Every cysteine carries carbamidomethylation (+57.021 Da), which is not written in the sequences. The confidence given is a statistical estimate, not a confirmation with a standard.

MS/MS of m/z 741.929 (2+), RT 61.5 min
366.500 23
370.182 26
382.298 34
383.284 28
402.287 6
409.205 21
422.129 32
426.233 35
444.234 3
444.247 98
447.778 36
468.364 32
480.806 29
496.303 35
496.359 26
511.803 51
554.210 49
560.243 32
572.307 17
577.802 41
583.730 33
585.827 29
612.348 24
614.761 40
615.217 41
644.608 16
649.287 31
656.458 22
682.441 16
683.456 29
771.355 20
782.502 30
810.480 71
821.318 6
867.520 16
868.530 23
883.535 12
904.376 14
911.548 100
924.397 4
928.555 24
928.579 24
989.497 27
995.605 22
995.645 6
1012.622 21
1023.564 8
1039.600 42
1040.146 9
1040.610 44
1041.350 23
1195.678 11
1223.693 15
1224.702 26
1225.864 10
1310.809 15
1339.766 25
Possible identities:
  RLLIWQTQPSLQ [secure, 99%]
Modified residues: none | Molecular formula: C68H111N19O18 | Monoisotopic mass: 1481.8354 Da | Share of listed intensity explained: 30% | Bonds covered: 6 of 11 | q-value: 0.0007 | Observed mass: 1481.843 Da | Stretches of unproven order: R1-L3, Q6-T7, P9-S10, L11-Q12
Marked peaks:
- 911.55: b(7)
- 444.25: y(4)
- 1040.61: b(8) isotope
- 1039.60: b(8)
- 426.23: y(4)-H2O
- 468.36: a(4)
- 383.28: b(3)
- 496.36: b(4)
- 612.35: b(10)++
- 572.31: y(5)
- 682.44: b(5)
- 1223.69: b(10)

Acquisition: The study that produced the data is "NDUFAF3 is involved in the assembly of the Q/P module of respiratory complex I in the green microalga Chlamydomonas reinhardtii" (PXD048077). In terms of species, the sample is from Chlamydomonas reinhardtii. Conditions of this sample: material: purified mitochondria; extract: immunoprecipitation eluate. Proteins were digested with trypsin. Run on Q Exactive.